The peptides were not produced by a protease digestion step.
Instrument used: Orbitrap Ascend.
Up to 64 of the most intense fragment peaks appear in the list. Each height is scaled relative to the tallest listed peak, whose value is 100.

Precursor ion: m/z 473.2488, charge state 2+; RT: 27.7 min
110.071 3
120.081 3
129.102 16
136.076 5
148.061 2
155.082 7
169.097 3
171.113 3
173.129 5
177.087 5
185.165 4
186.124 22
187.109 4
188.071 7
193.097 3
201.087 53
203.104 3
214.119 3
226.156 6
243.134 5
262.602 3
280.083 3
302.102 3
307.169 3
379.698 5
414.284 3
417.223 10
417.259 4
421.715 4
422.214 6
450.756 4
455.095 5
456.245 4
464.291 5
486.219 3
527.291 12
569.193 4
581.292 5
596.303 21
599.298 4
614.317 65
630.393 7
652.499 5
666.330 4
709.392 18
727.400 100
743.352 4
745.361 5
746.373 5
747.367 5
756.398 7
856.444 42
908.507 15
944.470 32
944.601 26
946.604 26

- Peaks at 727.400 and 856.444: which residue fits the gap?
  The residue matching the gap of 129.044 is glutamate (E), residue mass 129.043.

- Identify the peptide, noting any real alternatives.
  1. KPTEASIEA | 99%

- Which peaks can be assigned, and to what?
  * 727.400 = b7
* 614.317 = b6
* 201.087 = y2-18
* 856.444 = b8
* 596.303 = b6-18
* 709.392 = b7-18
* 226.156 = b2
* 243.134 = internal IE
* 456.245 = b4
* 486.219 = internal PTEAS

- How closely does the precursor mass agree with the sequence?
  From the calculated m/z, 473.2480, an error of +1.7 ppm follows.

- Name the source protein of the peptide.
  Protein SDA1 homolog (SDAD1, Q9NVU7), residues 454 to 462.